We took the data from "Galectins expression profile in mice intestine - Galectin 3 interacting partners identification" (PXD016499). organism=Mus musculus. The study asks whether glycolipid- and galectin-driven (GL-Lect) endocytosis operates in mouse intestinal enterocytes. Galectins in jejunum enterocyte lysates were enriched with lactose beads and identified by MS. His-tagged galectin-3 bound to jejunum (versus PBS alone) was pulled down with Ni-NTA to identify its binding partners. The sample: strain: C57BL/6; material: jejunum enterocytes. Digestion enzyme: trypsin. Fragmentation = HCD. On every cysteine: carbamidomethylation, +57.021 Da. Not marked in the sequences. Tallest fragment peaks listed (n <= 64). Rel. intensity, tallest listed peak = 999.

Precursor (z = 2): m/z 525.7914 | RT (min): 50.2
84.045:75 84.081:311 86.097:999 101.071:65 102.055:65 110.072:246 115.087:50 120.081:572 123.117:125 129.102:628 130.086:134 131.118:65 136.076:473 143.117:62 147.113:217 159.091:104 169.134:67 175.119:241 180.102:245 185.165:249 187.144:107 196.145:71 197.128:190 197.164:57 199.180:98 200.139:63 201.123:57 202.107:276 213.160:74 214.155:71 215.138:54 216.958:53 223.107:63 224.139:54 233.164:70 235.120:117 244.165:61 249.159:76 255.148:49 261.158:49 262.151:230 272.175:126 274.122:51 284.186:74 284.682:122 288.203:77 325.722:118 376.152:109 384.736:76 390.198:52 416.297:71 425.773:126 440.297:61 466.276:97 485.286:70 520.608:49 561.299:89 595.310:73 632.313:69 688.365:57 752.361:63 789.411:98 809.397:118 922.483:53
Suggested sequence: KIGFDAIMR
Estimated confidence: fair
Alternatives: KIGFEAVMR [speculative]
Measured neutral mass: 1049.568 Da
Annotation, taking the likeliest candidate:
* 84.081 = imm K-NH3
* 86.097 = imm L/I
* 120.081 = imm F
* 175.119 = y1
* 561.299 = b5
* 809.397 = y7
* 922.483 = y8